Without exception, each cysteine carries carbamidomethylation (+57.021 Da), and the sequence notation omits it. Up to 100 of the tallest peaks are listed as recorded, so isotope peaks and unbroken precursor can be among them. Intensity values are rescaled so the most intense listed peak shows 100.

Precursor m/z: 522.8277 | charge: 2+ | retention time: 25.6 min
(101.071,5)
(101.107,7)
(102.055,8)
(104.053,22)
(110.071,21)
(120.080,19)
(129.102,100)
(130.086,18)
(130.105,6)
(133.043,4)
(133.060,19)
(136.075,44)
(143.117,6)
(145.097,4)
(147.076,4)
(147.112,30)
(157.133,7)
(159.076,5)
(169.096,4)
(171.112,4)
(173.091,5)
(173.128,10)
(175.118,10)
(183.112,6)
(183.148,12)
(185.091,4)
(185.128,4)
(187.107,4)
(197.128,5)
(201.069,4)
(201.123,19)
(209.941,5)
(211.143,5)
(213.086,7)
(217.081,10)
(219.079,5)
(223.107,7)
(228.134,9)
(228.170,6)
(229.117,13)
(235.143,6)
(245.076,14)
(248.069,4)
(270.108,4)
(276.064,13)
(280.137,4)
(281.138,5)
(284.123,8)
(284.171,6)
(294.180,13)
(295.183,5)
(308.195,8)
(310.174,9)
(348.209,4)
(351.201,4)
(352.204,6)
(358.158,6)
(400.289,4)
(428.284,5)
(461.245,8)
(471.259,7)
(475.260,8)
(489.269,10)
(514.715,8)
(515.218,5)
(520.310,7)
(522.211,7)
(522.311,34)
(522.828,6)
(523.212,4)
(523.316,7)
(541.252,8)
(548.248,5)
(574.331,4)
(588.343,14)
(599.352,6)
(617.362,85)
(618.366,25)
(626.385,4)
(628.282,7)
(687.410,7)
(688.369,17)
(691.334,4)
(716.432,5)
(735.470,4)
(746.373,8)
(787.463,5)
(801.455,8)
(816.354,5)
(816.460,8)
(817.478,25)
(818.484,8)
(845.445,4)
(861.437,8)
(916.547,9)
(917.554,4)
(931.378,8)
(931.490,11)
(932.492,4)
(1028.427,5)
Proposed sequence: KVTVPPLYK
Certainty: high
Other contenders: -
Modifications: none; Monoisotopic mass: 1043.6379 Da; Mass error: +2.8 ppm; Order taken from the database: P6-L7
Peak annotations: 101.107 -> a1 | 129.102 -> y1-H2O | 130.086 -> y1-NH3 | 130.105 -> y1-H2O+i | 136.075 -> immonium Y | 147.112 -> y1 | 211.143 -> b2-NH3 | 228.170 -> b2 | 294.180 -> VPP internal | 295.183 -> VPP internal+i | 308.195 -> PPL internal | 310.174 -> y2 | 400.289 -> a4 | 428.284 -> b4 | 471.259 -> PPLY internal | 520.310 -> y4 | 617.362 -> y5 | 618.366 -> y5+i | 716.432 -> y6 | 735.470 -> b7 | 817.478 -> y7 | 818.484 -> y7+i | 916.547 -> y8 | 917.554 -> y8+i
Probable co-eluting peptide: DCVYPDGMSPCHK (3+, m/z 522.55): 276.064 -> b2 | 284.171 -> y2 | 541.252 -> y4 | 628.282 -> y5 | 931.378 -> y8 | 1028.427 -> y9

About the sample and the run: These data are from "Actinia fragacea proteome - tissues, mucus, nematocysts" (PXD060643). The sample originates from Actinia fragacea. Recorded for this sample: extract: SDT buffer protein extract, trypsin digest. The enzyme used for digestion was trypsin. Note that the instrument was Q Exactive HF.